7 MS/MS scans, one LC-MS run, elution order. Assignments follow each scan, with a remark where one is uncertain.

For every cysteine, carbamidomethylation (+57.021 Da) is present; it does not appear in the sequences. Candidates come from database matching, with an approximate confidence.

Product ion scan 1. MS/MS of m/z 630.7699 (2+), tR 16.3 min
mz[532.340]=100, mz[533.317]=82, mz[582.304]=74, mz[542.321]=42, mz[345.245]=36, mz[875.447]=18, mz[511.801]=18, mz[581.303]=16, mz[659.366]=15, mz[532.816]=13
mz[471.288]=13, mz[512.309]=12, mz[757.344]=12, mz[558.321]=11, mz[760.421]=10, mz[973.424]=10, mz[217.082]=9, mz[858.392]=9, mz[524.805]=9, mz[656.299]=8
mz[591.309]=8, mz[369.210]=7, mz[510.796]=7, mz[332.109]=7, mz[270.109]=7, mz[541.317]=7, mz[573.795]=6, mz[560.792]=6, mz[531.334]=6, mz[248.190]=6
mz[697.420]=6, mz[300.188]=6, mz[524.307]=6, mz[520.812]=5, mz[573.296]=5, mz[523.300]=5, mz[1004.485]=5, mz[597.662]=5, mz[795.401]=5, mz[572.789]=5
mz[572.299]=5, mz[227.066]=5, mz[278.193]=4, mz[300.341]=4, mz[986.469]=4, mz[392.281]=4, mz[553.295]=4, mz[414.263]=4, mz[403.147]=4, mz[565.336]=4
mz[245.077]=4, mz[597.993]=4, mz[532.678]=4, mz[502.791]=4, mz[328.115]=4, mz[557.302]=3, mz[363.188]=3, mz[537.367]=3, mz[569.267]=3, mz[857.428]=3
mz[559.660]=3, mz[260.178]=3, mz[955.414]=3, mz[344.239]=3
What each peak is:
248.190	y2
270.109	b3-H2O
332.109	internal SED
345.245	y3
403.147	b4
414.263	y4-H3PO4
471.288	y5-H3PO4
558.321	y6-H3PO4
569.267	y5
656.299	y6
659.366	y7-H3PO4
757.344	y7
760.421	y8-H3PO4
858.392	y8
875.447	y9-H3PO4
955.414	y9-H2O
973.424	y9
1004.485	y10-H3PO4
Candidates:
* ASEDTTSGS[+79.9663]PPK[+4.0251]: 98%
Precursor error: +2.5 ppm
Protein: Apoptosis inhibitor 5 (API5, Q9BZZ5)
Organism: Homo sapiens
Neutral mass: 1259.525 Da

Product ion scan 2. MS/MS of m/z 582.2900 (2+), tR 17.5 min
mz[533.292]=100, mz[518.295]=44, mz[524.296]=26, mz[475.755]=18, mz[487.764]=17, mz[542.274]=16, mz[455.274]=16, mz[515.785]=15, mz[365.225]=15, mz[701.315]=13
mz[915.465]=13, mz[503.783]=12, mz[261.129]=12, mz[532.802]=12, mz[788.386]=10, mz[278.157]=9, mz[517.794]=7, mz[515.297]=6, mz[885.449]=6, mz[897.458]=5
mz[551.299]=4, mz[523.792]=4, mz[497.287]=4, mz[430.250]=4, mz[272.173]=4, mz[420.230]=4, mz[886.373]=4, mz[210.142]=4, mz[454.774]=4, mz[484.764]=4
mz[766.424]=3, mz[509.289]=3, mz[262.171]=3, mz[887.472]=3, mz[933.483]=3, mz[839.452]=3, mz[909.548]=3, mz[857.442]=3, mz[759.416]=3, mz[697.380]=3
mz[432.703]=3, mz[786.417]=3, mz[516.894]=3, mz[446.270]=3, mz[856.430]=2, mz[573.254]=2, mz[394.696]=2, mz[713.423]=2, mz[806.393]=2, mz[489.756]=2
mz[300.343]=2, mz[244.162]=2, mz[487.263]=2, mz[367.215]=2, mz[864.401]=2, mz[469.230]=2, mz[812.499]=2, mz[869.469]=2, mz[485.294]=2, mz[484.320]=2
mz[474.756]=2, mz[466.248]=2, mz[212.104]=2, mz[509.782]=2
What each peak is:
262.171	y2-H2O
367.215	y3
446.270	y8-H2O(2+)
455.274	y8(2+)
515.297	b5-H3PO4
533.292	y5-H2O
551.299	y5
713.423	y6
786.417	b8-H3PO4
812.499	y7
909.548	y8
915.465	b9-H3PO4
Candidates:
* S[+79.9663]SPVR[+6.0201]PSSEK[+4.0251]: 50%
* SS[+79.9663]PVR[+6.0201]PSSEK[+4.0251]: 45%
The site of the modification is ambiguous.
Protein: Lysine-specific demethylase 5B (KDM5B, Q9UGL1)
Organism: Homo sapiens
Neutral mass: 1162.565 Da

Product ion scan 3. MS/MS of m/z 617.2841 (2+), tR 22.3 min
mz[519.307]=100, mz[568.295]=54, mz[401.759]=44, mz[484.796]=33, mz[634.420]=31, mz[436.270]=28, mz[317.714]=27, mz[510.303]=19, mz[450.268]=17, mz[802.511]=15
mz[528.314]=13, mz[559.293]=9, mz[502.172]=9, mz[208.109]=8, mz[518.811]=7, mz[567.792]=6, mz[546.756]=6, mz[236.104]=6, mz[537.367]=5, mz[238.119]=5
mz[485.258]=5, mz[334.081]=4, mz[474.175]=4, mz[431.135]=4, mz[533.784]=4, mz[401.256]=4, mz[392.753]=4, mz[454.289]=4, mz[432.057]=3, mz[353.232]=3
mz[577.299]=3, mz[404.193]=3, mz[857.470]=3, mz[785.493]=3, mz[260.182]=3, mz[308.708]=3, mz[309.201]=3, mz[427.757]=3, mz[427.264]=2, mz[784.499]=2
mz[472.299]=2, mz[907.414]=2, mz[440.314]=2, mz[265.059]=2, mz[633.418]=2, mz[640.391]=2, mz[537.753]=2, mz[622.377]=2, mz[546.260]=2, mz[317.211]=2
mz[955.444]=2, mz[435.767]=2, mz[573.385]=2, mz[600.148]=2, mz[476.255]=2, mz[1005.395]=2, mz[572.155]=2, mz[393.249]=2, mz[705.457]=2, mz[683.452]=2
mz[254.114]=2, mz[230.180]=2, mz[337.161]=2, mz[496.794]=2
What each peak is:
260.182	internal PR[+6.0201]
265.059	b2
309.201	y5-NH3(2+)
317.714	y5(2+)
334.081	b3-H3PO4
353.232	y6(2+)
393.249	y7-NH3(2+)
401.759	y7(2+)
431.135	b4-H3PO4
432.057	b3
436.270	y8-H3PO4(2+)
440.314	y3
454.289	internal PPPR[+6.0201]
476.255	y8-H2O(2+)
484.796	y9-H3PO4(2+)
485.258	y8(2+)
502.172	b5-H3PO4
533.784	y9(2+)
537.367	y4
568.295	precursor-H3PO4(2+)
572.155	a5
600.148	b5
622.377	internal PAPPPR[+6.0201]
634.420	y5
705.457	y6
802.511	y7
955.444	b9-H3PO4
Candidates:
* S[+79.9663]PS[+79.9663]PAPPPR[+6.0201]R[+6.0201]: 99%
Precursor error: +2.4 ppm
Protein: Serine/arginine repetitive matrix protein 1 (SRRM1, Q8IYB3)
Organism: Homo sapiens
Neutral mass: 1232.554 Da

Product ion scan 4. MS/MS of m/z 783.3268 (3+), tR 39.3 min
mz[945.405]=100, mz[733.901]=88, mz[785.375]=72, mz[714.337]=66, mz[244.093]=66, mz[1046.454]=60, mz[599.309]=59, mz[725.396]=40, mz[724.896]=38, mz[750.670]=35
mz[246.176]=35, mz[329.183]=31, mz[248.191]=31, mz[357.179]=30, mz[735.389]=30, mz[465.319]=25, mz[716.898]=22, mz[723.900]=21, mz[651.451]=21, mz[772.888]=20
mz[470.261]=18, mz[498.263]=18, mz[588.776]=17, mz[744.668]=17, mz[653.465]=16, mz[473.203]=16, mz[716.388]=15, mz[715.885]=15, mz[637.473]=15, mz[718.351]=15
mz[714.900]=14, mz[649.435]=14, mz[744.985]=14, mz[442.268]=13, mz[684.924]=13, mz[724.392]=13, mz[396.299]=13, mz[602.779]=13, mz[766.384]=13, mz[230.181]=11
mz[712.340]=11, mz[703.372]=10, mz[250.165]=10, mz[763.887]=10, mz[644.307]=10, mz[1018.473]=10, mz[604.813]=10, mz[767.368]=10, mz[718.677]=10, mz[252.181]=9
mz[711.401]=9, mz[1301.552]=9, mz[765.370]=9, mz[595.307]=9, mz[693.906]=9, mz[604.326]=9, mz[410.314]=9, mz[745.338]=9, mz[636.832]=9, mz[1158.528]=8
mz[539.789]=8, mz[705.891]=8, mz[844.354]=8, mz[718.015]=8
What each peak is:
396.299	b3
465.319	b4-H3PO4
473.203	y8(2+)
498.263	y4
599.309	y5
602.779	b10-H3PO4(2+)
714.337	y6
750.670	precursor-H3PO4(3+)
767.368	y7-H2O
785.375	y7
844.354	y15-H3PO4(2+)
945.405	y8
1046.454	y9
1301.552	y11-H3PO4
Candidates:
* TR[+6.0201]K[+4.0251]S[+79.9663]PSSDS[+79.9663]WTCADTSTER[+6.0201]: 40%
* TR[+6.0201]K[+4.0251]S[+79.9663]PSS[+79.9663]DSWTCADTSTER[+6.0201]: 30%
* TR[+6.0201]K[+4.0251]S[+79.9663]PS[+79.9663]SDSWTCADTSTER[+6.0201]: 20%
The site of the modification is ambiguous.
Protein: ADP-ribosylation factor GTPase-activating protein 1 (ARFGAP1, Q8N6T3)
Organism: Homo sapiens
Neutral mass: 2346.959 Da

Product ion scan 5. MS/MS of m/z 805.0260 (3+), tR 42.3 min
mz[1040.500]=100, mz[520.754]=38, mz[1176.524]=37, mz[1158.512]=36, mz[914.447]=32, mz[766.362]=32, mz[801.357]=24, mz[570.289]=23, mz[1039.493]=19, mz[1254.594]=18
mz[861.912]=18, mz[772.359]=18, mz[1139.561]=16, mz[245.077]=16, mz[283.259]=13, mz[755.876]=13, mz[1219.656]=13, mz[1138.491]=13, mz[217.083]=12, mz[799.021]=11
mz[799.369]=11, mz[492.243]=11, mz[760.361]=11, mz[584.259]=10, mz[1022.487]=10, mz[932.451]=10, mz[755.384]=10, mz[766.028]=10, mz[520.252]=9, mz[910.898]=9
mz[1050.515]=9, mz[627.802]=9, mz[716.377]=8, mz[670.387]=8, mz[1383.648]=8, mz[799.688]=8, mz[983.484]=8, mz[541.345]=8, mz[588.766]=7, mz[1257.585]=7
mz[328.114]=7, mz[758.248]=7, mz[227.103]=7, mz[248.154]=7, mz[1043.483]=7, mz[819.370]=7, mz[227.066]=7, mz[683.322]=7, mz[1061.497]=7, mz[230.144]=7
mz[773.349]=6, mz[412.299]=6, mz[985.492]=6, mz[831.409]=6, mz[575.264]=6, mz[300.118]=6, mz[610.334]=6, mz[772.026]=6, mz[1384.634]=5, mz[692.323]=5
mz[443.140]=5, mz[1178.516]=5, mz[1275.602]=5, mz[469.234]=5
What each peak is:
217.083	b2
227.066	internal ED-H2O
227.103	internal PE
245.077	internal ED
248.154	internal DK[+4.0251]
283.259	y2
328.114	b3-H2O
412.299	y3
443.140	b4-H2O
469.234	internal PEIE
492.243	y8-H3PO4(2+)
520.754	y9-H3PO4(2+)
541.345	y4
570.289	y10-H3PO4(2+)
575.264	b5-H2O
584.259	internal PEIED
588.766	b10(2+)
627.802	y11-H3PO4(2+)
670.387	y5
683.322	internal PEIEDV
692.323	y12-H3PO4(2+)
772.359	precursor-H3PO4(3+)
799.021	precursor-H2O(3+)
801.357	b7-H2O
819.370	b7
861.912	y15-H3PO4(2+)
910.898	y15(2+)
932.451	b8
983.484	y8-H3PO4
985.492	y17-H3PO4(2+)
1040.500	y9-H3PO4
1043.483	b9-H2O
1061.497	b9
1139.561	y10-H3PO4
1158.512	b10-H2O
1176.524	b10
1254.594	y11-H3PO4
1257.585	b11-H2O
1275.602	b11
1383.648	y12-H3PO4
Candidates:
* ESEDK[+4.0251]PEIEDVGS[+79.9663]DEEEEK[+4.0251]K[+4.0251]: 99%
Precursor error: +2.8 ppm
Protein: Heat shock protein HSP 90-alpha (HSP90AA1, P07900)
Organism: Homo sapiens
Neutral mass: 2412.056 Da

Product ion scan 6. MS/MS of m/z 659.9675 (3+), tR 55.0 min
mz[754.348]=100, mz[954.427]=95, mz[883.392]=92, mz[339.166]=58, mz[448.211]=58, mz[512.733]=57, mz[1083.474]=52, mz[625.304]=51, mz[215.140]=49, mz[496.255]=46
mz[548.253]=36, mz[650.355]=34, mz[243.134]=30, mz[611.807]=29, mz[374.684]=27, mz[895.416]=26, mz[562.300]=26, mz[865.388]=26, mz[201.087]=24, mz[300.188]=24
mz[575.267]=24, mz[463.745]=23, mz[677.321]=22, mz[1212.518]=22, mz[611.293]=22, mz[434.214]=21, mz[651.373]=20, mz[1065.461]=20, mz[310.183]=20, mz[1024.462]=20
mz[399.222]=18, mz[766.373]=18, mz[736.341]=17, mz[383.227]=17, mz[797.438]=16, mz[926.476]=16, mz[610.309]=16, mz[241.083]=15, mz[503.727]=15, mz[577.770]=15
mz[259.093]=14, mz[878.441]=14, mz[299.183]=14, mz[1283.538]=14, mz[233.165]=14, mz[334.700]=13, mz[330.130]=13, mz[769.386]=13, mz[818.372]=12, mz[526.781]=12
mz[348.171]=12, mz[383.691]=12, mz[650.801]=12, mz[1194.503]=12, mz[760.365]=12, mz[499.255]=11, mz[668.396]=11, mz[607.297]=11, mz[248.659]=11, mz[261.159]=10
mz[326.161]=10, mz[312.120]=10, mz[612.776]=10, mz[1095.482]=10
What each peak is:
201.087	internal AE
215.140	internal LT
241.083	internal EE-H2O
248.659	b4-H3PO4(2+)
259.093	internal EE
299.183	b5-H3PO4(2+)
300.188	b2
310.183	y2
312.120	internal AEE-H2O
330.130	internal AEE
334.700	b6-H3PO4(2+)
339.166	b5-H2O(2+)
348.171	b5(2+)
374.684	b6-H2O(2+)
383.227	b3-H3PO4
383.691	b6(2+)
399.222	b7-H3PO4(2+)
448.211	b7(2+)
463.745	b8-H3PO4(2+)
496.255	y3
503.727	b8-H2O(2+)
512.733	b8(2+)
548.253	b9(2+)
607.297	y4-H2O
612.776	b10(2+)
625.304	y4
668.396	b6-H3PO4
677.321	b5-H2O
736.341	y5-H2O
754.348	y5
766.373	b6
797.438	b7-H3PO4
865.388	y6-H2O
883.392	y6
895.416	b7
926.476	b8-H3PO4
954.427	y7
1024.462	b8
1065.461	y8-H2O
1083.474	y8
1095.482	b9
1194.503	y9-H2O
1212.518	y9
1283.538	y10
Candidates:
* HR[+6.0201]T[+79.9663]LTAEEAEEEWER[+6.0201]: 99%
Precursor error: +7.0 ppm
Protein: General transcription factor IIF subunit 1 (GTF2F1, P35269)
Organism: Homo sapiens
Neutral mass: 1976.881 Da

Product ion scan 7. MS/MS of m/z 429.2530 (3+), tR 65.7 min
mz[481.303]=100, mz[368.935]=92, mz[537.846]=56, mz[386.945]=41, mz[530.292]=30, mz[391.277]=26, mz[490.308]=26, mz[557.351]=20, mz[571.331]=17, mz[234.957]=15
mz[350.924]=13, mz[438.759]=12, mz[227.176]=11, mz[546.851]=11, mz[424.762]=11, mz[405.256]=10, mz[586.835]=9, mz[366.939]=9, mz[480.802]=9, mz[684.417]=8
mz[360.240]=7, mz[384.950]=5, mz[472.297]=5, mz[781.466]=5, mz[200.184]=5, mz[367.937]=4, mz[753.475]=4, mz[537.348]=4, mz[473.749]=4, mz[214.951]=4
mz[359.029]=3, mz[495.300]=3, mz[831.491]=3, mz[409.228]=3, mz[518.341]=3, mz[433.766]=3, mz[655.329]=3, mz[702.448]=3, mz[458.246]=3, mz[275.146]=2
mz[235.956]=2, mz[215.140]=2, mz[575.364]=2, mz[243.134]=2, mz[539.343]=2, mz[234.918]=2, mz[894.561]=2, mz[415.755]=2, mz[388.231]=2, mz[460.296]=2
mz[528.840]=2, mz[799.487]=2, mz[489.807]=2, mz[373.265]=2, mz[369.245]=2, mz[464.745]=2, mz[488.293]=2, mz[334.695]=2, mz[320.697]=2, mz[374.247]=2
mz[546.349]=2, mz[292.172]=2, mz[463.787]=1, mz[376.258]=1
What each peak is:
215.140	internal LE-CO
227.176	b2
243.134	internal LE
292.172	internal ER[+6.0201]
360.240	y6-H3PO4(2+)
373.265	y3-H2O
374.247	y3-NH3
391.277	y3
405.256	internal LER[+6.0201]
409.228	y6(2+)
424.762	y7-H3PO4(2+)
460.296	y4-H3PO4
464.745	y7-H2O(2+)
473.749	y7(2+)
481.303	y8-H3PO4(2+)
518.341	internal LLER[+6.0201]
530.292	y8(2+)
537.846	y9-H3PO4(2+)
557.351	y5-H3PO4
586.835	y9(2+)
655.329	y5
Candidates:
* LLLER[+6.0201]PS[+79.9663]PIR[+6.0201]: 99%
Precursor error: +1.1 ppm
Protein: RNA-binding protein 15 (RBM15, Q96T37)
Organism: Homo sapiens
Neutral mass: 1284.737 Da

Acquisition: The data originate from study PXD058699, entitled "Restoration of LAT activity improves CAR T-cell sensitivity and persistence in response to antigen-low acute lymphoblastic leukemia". The sample comes from Homo sapiens. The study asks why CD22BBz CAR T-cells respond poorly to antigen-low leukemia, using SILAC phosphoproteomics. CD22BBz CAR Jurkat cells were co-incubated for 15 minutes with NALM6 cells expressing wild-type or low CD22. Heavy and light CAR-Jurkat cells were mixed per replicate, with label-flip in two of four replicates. SDS/TCEP lysis, SP3 digestion with Lys-C/trypsin, TiO2 then Fe-NTA phosphopeptide enrichment, high-pH C18 fractionation into 12 concatenated fractions; SILAC (light/medium/heavy) analysed on Q Exactive HF-X. Sample conditions: strain: Jurkat (CD22BBz CAR clone) co-incubated with NALM6; material: cells; time: 15 min co-incubation; extract: phosphopeptides (TiO2 and Fe-NTA enrichment); fraction: high pH fraction 11. The sample was digested using trypsin. Instrument: Q Exactive HF-X; fragmentation: HCD.